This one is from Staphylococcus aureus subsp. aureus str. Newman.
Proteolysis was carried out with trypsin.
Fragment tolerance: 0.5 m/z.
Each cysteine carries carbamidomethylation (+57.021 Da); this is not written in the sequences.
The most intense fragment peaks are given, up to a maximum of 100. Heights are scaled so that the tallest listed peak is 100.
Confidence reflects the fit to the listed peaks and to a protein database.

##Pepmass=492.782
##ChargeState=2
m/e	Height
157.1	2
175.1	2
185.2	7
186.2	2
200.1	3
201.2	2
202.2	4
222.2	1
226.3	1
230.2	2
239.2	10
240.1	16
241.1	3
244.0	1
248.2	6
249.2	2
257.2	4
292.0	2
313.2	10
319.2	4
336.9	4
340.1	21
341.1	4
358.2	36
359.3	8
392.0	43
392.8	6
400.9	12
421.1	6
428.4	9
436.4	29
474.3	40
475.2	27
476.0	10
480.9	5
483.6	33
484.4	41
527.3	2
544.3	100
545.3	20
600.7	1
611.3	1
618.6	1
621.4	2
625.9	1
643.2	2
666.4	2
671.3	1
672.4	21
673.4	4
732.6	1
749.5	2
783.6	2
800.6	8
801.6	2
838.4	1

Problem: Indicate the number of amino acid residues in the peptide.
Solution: Residues: 9.

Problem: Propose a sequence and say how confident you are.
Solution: LAQKPQGSR
ID confidence: 99%

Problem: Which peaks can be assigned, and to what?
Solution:
m/z 319.2: y3
m/z 544.3: y5
m/z 672.4: y6
m/z 336.9: y6^2
m/z 800.6: y7
m/z 400.9: y7^2
m/z 436.4: y8^2
m/z 185.2: b2
m/z 313.2: b3
m/z 483.6: precursor-H2O^2
m/z 545.3: y5 iso1
m/z 673.4: y6 iso1
m/z 801.6: y7 iso1